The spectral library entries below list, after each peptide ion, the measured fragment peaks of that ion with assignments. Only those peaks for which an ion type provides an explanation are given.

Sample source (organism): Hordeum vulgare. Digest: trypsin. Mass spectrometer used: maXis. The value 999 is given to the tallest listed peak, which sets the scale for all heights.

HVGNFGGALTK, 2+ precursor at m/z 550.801
276.15 180 b3-H2O
299.18 289 int(GGAL)
361.25 314 y3
408.20 350 b4
489.30 253 y5
527.27 140 a5
546.33 147 y6
555.27 222 b5
641.32 91 a7
669.32 412 b7
722.34 200 b8-H2O
740.35 380 b8
825.44 102 a9
853.43 225 b9
864.46 999 y9
963.53 268 y10
Confidence: near certain

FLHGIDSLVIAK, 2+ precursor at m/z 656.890
331.24 731 y3
370.23 72 a3
380.21 251 b3-H2O
398.22 999 b3
415.22 95 int(DSLV)
430.30 144 y4
455.24 206 b4
526.81 85 y10²⁺
568.33 235 b5
683.36 102 b6
865.47 138 b8-H2O
883.48 96 b8
915.55 485 y9
982.54 180 b9
Confidence: near certain

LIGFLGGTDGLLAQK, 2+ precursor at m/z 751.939
275.17 105 y2
284.20 379 b3
318.18 600 int(IGF)
329.19 113 y3-NH3
346.21 344 y3
375.21 128 int(GFLG)
403.27 757 a4
431.27 999 b4
459.30 395 y4
516.36 180 a5
544.35 374 b5
572.38 113 y5
601.38 80 b6
629.40 245 y6
744.43 122 y7
845.48 81 y8
902.50 202 y9
959.52 828 y10
1072.61 103 y11
1276.69 94 y13
Confidence: near certain